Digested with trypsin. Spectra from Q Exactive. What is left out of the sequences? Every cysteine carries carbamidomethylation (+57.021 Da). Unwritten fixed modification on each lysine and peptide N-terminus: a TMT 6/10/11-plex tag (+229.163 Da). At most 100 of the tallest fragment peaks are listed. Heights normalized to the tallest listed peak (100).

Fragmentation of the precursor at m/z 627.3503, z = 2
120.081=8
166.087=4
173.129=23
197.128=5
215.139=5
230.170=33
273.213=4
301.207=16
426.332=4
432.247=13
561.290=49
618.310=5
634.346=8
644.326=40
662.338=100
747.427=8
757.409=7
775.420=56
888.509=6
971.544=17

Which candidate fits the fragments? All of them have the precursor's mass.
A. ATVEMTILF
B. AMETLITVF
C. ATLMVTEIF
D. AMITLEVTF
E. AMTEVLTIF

B, namely AMETLITVF. Ion types: b and y; matched: 2 for A, 7 for B, 2 for C, 4 for D and 4 for E.

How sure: almost certain, 99%
Peak identities:
166.087  y1
301.207  b1
432.247  b2
561.290  b3
662.338  b4
775.420  b5
888.509  b6
644.326  b4-18
757.409  b5-18
971.544  b7-18
273.213  a1
634.346  a4
747.427  a5
197.128  internal TL-18
215.139  internal TL
120.081  F immonium
230.170  intact tag